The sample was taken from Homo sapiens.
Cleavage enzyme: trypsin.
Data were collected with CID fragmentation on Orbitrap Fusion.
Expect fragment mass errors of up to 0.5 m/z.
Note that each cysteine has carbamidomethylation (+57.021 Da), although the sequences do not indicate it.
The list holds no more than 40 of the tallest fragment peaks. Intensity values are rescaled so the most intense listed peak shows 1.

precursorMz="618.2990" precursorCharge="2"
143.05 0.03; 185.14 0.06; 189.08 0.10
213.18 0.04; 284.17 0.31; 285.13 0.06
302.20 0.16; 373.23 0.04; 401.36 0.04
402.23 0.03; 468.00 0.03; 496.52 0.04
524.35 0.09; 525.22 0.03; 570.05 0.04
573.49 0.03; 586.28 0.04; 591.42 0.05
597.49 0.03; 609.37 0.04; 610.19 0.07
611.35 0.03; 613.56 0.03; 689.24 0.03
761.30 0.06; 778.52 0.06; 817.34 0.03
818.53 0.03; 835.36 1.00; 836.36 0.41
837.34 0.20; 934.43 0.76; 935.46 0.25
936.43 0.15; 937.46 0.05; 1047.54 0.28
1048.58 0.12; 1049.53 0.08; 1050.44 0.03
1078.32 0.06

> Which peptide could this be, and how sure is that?
STIVGDFDPER [99%]

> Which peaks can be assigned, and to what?
835.36 (y7), 934.43 (y8), 836.36 (y7 M+1), 284.17 (b3-18), 1047.54 (y9), 935.46 (y8 M+1), 302.20 (b3), 1048.58 (y9 M+1), 189.08 (b2), 524.35 (y9^2), 761.30 (y6-17), 373.23 (a4), 609.37 (p-18^2)

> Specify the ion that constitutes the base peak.
The peak at m/z 835.36 is assigned to y7, which represents the last 7 residues (GDFDPER), charge 1+.